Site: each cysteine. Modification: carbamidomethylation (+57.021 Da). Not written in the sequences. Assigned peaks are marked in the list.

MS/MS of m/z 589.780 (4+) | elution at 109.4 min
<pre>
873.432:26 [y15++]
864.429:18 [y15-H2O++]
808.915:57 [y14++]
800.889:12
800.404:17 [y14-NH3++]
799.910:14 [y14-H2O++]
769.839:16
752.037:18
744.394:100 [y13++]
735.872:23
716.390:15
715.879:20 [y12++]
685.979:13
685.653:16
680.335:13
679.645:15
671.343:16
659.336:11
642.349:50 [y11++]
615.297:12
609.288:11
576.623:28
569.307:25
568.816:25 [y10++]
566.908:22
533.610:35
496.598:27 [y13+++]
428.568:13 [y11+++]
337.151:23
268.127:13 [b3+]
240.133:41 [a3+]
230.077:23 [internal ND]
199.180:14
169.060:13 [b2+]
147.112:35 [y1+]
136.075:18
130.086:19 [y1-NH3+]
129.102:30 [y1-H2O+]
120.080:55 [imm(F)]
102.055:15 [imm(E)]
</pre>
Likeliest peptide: (-17.03)-QGVNDNEEGFFSARGHRPLDK - highly likely
Modifications: cyclisation to pyroglutamate on the N-terminus
Calculated monoisotopic mass: 2355.0992 Da
Backbone bonds with an ion: 9 of 20
Protein: Fibrinogen beta chain (FGB, P02675)
Location: 31-51
Order not fixed by the main ion series: Q1-G2, N4-N6, S12-D20

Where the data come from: The sample was prepared from Homo sapiens. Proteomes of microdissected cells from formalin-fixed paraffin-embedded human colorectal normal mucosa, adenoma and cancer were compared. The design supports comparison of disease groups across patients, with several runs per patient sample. Experimental condition: material: colorectal tissue, microdissected cells (FFPE); clinical group: normal mucosa. Fragmentation | HCD.